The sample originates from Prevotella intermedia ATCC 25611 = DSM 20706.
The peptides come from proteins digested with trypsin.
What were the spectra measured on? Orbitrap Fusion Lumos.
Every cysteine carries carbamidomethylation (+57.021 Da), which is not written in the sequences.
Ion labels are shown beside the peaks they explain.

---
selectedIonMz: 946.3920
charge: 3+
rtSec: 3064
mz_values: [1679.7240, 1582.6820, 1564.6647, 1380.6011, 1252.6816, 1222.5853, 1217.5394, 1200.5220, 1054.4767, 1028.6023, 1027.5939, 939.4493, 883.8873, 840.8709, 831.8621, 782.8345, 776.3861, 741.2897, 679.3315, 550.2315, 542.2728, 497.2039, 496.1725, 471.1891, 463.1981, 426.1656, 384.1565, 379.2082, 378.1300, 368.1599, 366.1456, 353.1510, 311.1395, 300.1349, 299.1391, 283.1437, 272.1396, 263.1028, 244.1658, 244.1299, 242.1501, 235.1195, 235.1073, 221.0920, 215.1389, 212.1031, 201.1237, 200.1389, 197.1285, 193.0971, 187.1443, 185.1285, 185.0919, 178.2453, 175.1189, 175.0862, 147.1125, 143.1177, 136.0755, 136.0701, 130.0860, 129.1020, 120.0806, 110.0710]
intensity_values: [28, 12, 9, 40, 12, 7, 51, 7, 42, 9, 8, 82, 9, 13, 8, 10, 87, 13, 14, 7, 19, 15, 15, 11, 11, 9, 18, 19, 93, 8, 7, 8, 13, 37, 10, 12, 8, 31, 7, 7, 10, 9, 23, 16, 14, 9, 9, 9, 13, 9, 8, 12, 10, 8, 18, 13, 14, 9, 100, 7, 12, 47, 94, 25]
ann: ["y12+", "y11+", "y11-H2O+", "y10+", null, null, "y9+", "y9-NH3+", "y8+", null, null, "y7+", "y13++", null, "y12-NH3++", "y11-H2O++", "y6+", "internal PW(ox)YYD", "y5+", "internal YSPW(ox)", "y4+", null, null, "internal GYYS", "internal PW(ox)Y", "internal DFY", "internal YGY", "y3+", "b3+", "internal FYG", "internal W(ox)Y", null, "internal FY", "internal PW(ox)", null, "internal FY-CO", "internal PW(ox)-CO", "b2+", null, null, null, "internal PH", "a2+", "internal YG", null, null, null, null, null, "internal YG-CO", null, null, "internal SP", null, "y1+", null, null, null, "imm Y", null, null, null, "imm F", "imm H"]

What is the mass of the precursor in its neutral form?
By the relation M = (m/z − 1.00728) × 3, M is 2836.154 Da.

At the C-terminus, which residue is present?
R, arginine.

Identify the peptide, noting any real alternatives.
FDDFYGYYSPW(ox)YYDYPHYGFR (90%)

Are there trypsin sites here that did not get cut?
The peptide contains none.